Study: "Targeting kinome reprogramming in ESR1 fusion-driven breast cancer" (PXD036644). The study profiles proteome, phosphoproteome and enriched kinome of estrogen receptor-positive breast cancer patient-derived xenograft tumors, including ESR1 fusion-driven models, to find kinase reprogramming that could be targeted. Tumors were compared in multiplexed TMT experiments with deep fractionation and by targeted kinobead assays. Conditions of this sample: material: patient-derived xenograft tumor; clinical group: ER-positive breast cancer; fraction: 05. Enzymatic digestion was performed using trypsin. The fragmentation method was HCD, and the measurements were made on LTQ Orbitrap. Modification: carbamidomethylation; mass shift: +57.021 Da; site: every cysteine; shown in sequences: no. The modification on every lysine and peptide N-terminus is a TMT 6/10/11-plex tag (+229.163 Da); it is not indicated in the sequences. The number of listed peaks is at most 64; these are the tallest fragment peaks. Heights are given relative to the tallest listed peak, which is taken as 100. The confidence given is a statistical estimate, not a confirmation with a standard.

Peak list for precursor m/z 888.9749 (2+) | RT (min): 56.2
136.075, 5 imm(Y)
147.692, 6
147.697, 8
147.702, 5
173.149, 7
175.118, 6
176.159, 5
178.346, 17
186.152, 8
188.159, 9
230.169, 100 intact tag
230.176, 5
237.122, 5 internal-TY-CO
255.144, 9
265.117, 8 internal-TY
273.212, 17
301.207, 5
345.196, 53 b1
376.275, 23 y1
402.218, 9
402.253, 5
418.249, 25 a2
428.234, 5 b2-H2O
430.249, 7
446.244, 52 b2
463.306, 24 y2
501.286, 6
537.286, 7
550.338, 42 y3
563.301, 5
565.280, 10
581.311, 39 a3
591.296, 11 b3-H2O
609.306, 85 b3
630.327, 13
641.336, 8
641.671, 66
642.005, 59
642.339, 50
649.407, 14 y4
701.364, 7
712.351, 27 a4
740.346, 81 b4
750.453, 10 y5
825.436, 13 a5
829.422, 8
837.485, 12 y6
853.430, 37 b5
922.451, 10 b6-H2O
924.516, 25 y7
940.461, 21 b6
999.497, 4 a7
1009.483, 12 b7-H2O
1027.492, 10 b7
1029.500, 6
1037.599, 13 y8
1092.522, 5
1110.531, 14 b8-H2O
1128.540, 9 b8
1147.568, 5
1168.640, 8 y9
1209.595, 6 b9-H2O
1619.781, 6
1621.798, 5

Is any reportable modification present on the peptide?
Nope.

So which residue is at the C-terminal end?
Residue: lysine (K).

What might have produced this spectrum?
1. DTYMLSSTVSSK: confident, 99%
Probably mixed in: AEAEAQAEELSFPR [z=2] - 175.118 y1 | 430.249 b2 | 501.286 b3 | 630.327 b4 | 701.364 b5 | 829.422 b6 | 1029.500 b8 | 1147.568 y10